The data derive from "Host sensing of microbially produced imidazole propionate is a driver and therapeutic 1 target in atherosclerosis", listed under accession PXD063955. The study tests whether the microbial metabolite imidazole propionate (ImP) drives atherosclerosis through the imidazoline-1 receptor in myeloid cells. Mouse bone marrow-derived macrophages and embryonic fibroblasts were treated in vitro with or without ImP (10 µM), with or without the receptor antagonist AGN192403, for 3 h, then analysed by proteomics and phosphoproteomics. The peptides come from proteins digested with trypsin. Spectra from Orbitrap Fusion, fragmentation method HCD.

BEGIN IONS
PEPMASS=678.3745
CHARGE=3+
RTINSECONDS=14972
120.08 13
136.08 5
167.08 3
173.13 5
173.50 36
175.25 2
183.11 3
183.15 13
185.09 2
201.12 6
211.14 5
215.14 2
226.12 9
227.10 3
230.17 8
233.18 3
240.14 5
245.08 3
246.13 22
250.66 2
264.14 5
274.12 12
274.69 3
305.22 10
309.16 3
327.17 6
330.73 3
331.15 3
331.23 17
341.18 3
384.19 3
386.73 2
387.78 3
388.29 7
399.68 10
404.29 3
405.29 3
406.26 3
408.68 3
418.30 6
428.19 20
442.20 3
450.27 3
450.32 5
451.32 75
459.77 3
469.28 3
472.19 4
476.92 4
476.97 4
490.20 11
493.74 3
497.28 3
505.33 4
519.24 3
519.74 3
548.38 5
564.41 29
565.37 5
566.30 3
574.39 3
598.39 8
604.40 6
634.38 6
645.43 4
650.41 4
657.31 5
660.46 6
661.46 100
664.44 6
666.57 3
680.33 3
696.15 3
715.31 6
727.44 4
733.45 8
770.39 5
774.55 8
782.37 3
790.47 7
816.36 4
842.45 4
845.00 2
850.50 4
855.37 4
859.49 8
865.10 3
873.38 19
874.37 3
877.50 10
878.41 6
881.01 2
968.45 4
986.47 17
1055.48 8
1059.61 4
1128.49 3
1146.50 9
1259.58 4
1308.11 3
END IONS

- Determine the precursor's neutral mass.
  A neutral mass of 2032.102 Da follows from (m/z − 1.00728) × 3.

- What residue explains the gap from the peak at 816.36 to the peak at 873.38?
  Peak-to-peak difference 57.02; matches glycine (G), residue mass 57.02.

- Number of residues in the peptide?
  Residues: 15.

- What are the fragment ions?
  y1 +K[+304.2071] = 451.32; y2 +L = 564.41; y3 +P = 661.46; y3^2+ = 331.23; y4 +L = 774.55; y4^2+ = 387.78; b2 +C[+57.0215]I = 274.12; b4 +TD = 490.20; b6 +PQ = 715.31; b7 +T = 816.36; b8 +G = 873.38; b9 +L = 986.47; b10 +C[+57.0215] = 1146.50; b11 +L = 1259.58; b4-18 = 472.19; b8-18 = 855.37; b9-18 = 968.45; b10-18 = 1128.49; a2 = 246.13; int LP-28 = 183.15; int LP = 211.14; int IT = 215.14; int PQ = 226.12; int PQT-18 = 309.16; int PQT = 327.17; int GLC[+57.0215] = 331.15; int PQTG = 384.19; int TDPQ = 442.20; int PQTGL = 497.28; int PQTGLC[+57.0215] = 657.31; intact tag = 305.22

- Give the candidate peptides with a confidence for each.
  C[+57.0215]ITDPQTGLC[+57.0215]LLPLK[+304.2071], 99%

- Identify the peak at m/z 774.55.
  You are looking at y4 at m/z 774.55, which corresponds to the last 4 residues (LPLK), charge 1+.

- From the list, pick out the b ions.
  b2, b4, b6, b7, b8, b9, b10 and b11.

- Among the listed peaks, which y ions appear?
  y1, y2, y3 and y4.